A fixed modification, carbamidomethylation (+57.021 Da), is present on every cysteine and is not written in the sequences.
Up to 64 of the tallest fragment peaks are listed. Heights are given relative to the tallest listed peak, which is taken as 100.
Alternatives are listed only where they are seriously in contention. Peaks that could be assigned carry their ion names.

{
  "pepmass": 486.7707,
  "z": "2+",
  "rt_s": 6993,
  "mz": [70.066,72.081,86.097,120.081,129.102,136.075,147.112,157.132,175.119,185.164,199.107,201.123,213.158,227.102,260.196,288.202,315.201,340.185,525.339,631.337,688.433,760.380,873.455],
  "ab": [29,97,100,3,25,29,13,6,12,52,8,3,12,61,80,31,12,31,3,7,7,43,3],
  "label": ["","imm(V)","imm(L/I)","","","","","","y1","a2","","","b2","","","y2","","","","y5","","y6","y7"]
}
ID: VLEDIDLR
Estimated confidence: secure, 99%
PTMs: none
Elemental formula: C42H73N11O15
Calculated mass: 971.5288 Da
Precursor error: -2.0 ppm
Explained intensity: 53%
Bond coverage: 5 of 7
Residues whose order the peaks leave open: D4-D6

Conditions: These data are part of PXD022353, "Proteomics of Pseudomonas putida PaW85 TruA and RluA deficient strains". Taxon: Pseudomonas putida KT2440. Conditions of this sample: strain: PaW85 (KT2440 isogenic); material: whole cells; genotype: wild type; medium: M9 glucose + casamino acids; time: mid-log phase. The protease used was trypsin. For these measurements the instrument was LTQ Orbitrap XL.